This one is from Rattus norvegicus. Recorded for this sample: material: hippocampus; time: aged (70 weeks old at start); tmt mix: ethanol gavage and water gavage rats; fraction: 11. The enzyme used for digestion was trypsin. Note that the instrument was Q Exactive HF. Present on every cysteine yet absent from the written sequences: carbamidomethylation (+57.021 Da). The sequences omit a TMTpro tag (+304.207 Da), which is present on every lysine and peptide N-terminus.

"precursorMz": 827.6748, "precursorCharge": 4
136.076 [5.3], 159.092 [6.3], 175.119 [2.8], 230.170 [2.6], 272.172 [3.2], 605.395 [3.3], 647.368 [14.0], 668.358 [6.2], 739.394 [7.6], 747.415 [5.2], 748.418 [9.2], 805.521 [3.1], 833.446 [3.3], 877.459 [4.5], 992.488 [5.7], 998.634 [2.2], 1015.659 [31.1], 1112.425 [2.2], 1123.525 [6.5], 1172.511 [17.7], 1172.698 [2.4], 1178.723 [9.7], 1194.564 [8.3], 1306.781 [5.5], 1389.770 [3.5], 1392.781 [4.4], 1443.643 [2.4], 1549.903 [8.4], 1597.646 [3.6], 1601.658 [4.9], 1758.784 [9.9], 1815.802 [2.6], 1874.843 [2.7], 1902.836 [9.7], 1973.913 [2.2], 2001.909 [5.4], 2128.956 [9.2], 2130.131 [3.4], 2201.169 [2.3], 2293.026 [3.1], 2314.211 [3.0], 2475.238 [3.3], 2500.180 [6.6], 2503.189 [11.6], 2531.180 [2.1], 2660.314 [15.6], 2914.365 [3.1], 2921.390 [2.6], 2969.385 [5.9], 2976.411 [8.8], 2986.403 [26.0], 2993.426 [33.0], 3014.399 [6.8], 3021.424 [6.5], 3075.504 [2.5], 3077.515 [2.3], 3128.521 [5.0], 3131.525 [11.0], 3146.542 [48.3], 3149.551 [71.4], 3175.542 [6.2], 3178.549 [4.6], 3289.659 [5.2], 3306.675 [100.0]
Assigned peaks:
y1 +R	175.119
y2 +P	272.172
y4 +TK	805.521
y6 +PI	1015.659
y7 +Y	1178.723
y8 +Q	1306.781
y11 +GSV	1549.903
y16	2130.131
y17 +A	2201.169
y19 +CN	2475.238
b4	647.368
b5 +W	833.446
b13	1758.784
b14 +G	1815.802
b15 +S	1902.836
b16 +V	2001.909
b18 +QY	2293.026
y6-NH3	998.634
a15	1874.843
a16	1973.913
imm(Y)	136.076
imm(W)	159.092
Putative peptide: GGLDWCNAGWLSDGSVQYPITKPR, carrying a sodium ion in place of a proton (+21.982 Da) at an undetermined site
P(correct): 90%
Species: Rattus norvegicus